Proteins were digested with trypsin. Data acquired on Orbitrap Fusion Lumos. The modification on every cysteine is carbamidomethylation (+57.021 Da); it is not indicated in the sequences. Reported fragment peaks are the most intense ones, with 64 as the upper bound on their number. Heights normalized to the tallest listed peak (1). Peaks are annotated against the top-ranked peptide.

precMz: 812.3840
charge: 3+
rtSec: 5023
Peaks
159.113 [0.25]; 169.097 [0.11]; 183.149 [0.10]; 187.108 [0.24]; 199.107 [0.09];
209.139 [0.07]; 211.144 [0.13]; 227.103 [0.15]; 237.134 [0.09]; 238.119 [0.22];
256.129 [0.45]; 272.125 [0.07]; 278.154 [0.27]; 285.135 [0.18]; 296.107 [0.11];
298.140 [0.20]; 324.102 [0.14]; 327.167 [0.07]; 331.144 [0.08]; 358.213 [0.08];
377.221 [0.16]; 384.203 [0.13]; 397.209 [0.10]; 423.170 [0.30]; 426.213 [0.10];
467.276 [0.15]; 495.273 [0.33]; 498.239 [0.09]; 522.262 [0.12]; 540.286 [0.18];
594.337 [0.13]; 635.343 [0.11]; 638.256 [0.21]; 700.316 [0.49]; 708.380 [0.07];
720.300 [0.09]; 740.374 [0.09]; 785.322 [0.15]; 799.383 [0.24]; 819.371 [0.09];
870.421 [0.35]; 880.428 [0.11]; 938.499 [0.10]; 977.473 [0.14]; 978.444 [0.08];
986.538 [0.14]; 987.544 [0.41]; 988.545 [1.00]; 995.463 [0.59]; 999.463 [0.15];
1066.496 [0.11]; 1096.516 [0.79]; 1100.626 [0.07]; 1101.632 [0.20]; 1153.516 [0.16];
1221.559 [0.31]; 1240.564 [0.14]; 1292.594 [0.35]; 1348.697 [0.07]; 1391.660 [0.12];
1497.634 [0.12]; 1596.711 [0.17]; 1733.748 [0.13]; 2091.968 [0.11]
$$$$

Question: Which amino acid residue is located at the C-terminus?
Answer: K, lysine.

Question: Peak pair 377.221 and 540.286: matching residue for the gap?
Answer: They sit 163.065 apart, and that matches tyrosine (Y) (residue mass 163.063).

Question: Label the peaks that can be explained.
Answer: {"y2 +MK": 278.154, "y3 +V": 377.221, "y4 +Y": 540.286, "y5 +C": 700.316, "y6 +V": 799.383, "y7 +A": 870.421, "y8 +E": 999.463, "y9 +P": 1096.516, "y13": 1497.634, "y14 +V": 1596.711, "y15 +H": 1733.748, "b2 +VS": 187.108, "b2-H2O": 169.097, "b3-H2O": 256.129, "b4-H2O": 327.167, "a2": 159.113, "int. PEA": 298.140, "int. AVC": 331.144, "int. PIF": 358.213, "int. FHV": 384.203, "int. PEAV": 397.209, "int. VCY": 423.170, "int. PIFH": 495.273, "int. PIFHV": 594.337, "int. PIFHVN": 708.380, "int. PEAVCY": 720.300}

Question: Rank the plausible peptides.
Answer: VSSAPIFHVNGDDPEAVCYVMK
Conf.: 99%